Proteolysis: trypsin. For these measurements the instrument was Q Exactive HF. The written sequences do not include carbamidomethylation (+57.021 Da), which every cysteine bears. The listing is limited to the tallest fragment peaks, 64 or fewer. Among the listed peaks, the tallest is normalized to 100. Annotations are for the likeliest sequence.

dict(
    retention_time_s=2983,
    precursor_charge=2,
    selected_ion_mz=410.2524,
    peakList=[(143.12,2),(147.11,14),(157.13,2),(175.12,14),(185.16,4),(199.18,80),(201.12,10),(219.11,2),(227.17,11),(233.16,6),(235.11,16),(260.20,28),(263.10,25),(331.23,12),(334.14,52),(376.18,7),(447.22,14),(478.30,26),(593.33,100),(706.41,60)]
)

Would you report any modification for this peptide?
No reportable modification.

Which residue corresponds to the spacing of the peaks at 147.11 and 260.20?
They sit 113.09 apart, and that matches leucine or isoleucine (L/I) (residue mass 113.08).

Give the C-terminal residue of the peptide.
K, lysine.

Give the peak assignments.
y1 at 147.11, y2 at 260.20, y3 at 331.23, y4 at 478.30, y5 at 593.33, y6 at 706.41, b2 at 227.17, a2 at 199.18, int. FA at 219.11, int. DF-CO at 235.11, int. DF at 263.10, int. DFA at 334.14, int. IDF at 376.18, int. IDFA at 447.22

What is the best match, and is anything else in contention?
IIDFALK 99%